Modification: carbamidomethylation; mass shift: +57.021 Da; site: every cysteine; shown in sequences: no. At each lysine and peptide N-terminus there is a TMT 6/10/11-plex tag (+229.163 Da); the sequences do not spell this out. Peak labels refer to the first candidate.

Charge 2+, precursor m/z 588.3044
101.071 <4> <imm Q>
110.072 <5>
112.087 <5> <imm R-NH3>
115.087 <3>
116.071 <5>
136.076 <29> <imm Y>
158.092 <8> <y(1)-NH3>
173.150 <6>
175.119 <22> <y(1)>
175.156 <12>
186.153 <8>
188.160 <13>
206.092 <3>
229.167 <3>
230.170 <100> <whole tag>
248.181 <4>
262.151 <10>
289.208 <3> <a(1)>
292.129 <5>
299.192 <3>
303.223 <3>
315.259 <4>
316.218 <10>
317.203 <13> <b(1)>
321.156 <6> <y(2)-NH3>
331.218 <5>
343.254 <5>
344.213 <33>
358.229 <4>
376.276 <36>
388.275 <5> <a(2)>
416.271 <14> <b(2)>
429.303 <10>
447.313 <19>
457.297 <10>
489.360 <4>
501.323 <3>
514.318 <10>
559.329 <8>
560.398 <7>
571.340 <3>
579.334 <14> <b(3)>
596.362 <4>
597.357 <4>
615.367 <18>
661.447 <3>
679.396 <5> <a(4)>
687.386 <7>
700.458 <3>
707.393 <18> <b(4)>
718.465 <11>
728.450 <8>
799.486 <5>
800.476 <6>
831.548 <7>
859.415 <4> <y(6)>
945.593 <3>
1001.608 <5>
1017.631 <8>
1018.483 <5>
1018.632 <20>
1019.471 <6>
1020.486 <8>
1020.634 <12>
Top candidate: SVYQMYR (confidence 98%)
Monoisotopic mass: 1174.6008 Da | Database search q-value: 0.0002 | Source protein: Pentraxin family member (crp3, A8KBB1) | Residues: 133-139 | Observed mass: 1174.594 Da | Order not shown by the fragments: M5-Y6

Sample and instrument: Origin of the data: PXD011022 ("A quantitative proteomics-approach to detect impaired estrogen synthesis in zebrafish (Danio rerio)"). The biological material was derived from Danio rerio. Sample conditions: material: testis; time: 21 days exposure. Digest: trypsin. What were the spectra measured on? Q Exactive.